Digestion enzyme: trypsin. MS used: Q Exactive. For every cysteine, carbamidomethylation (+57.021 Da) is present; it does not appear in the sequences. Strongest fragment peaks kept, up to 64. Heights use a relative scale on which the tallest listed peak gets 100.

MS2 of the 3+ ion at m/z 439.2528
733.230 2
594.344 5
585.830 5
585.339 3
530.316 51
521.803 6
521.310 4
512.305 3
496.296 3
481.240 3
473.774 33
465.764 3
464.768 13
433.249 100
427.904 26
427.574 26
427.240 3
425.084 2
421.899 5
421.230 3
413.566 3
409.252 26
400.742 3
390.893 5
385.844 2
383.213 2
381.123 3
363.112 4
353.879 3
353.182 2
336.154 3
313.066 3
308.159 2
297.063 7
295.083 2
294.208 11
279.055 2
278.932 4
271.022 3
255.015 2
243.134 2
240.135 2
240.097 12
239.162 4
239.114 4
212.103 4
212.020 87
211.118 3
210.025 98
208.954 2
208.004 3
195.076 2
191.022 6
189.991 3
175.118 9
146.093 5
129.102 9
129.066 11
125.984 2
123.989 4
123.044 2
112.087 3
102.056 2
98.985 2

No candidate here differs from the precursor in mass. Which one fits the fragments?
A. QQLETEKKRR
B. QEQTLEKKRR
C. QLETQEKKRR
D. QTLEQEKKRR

Answer: A, QQLETEKKRR. Matched b and y ion counts: 6 for A, 3 for B, 3 for C and 3 for D.

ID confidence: 99%
Annotation: 102.056 -> imm E; 112.087 -> imm R-17; 175.118 -> y1; 239.114 -> b2-18; 240.097 -> b2-17; 243.134 -> int. LE; 294.208 -> y4^2; 353.182 -> b3-17; 353.879 -> y8^3; 400.742 -> y6-17^2; 409.252 -> y6^2; 433.249 -> precursor-18^3; 464.768 -> y7-18^2; 473.774 -> y7^2; 481.240 -> b4-18; 521.310 -> y8-18^2; 521.803 -> y8-17^2; 530.316 -> y8^2; 585.339 -> y9-18^2; 585.830 -> y9-17^2; 594.344 -> y9^2